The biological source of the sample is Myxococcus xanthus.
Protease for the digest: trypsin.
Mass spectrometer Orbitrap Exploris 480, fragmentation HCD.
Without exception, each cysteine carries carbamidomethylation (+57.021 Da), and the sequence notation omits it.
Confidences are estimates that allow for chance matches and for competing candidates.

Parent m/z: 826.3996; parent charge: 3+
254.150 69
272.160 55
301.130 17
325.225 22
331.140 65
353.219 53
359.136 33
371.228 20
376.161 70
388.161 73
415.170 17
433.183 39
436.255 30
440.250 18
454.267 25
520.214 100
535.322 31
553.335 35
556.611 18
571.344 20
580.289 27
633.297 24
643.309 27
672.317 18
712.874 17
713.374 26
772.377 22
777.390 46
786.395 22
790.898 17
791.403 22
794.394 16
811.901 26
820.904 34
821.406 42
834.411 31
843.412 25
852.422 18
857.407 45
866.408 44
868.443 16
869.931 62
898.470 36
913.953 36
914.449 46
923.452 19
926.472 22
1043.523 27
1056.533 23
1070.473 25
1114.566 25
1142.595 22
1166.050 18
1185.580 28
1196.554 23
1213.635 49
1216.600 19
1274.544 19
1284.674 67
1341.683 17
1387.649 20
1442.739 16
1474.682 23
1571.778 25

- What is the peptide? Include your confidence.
  VATVSLPRSCAAAGTECLISGWGN
Conf.: secure, 99%

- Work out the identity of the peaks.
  {"y5": 520.214, "internal-SGWG": 388.161, "y3": 376.161, "b3-H2O": 254.150, "b13": 1284.674, "internal-SGW": 331.140, "b3": 272.160, "b4-H2O": 353.219, "b12": 1213.635, "b18-H2O++ 13C": 914.449, "b16-H2O++": 777.390, "b17-H2O++": 857.407, "b17++": 866.408, "y4": 433.183, "b18-H2O++": 913.953, "b6-H2O": 553.335, "y3-NH3": 359.136, "b15-H2O++ 13C": 713.374, "b16": 1571.778, "y6": 633.297, "b11": 1142.595, "b16++": 786.395, "b4": 371.228, "b6": 571.344, "b5-H2O": 440.250, "b14": 1341.683, "y4-H2O": 415.170, "b15-H2O++": 712.874, "internal-GWG": 301.130, "b15": 1442.739}

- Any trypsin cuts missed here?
  The enzyme failed to cut after R8, giving a count of 1.

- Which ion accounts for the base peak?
  m/z 520.214 is y5: the last 5 residues (SGWGN), charge 1+.

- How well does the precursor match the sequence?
  Taking 826.4019 as the calculated m/z, the error equals -2.8 ppm.

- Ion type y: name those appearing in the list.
  y3, y4, y5 and y6.